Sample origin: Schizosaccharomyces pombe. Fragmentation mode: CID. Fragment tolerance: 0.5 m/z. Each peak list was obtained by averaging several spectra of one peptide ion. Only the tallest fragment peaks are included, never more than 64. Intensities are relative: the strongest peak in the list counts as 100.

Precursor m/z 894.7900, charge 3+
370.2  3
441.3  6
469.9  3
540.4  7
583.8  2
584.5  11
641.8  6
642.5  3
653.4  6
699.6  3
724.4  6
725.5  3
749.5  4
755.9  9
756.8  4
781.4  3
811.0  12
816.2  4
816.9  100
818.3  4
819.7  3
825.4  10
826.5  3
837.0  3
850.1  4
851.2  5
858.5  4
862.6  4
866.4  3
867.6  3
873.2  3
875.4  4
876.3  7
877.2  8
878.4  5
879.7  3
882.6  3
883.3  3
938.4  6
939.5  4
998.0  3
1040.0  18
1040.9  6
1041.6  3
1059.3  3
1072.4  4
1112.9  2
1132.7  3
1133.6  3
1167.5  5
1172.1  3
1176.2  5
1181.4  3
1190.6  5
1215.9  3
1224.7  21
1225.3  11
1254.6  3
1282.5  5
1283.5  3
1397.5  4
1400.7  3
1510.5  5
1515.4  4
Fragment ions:
441.3,y3 +HER
540.4,y4 +V
653.4,y5 +L
724.4,y6 +A
825.4,y7 +T
938.4,y8 +L
584.5,y11 2+ +GGD
1282.5,y12 +D
641.8,y12 2+
1397.5,y13 +D
755.9,y14 2+ +L
1040.0,y19 2+
1132.7,y21 2+ +GK
1176.2,y22 2+ +S
1224.7,y23 2+ +P
816.9,y23 3+
1400.7,b13
1254.6,b24 2+
811.0,y23-H2O 3+
725.5,y6 iso1
826.5,y7 iso1
939.5,y8 iso1
1283.5,y12 iso1
Peptide call: SFPSGKPLNMILDDGGDLTALVHER
Match confidence: confident, 99%
Share of listed intensity explained: 62%
Bond coverage: 15 of 24
Organism: Schizosaccharomyces pombe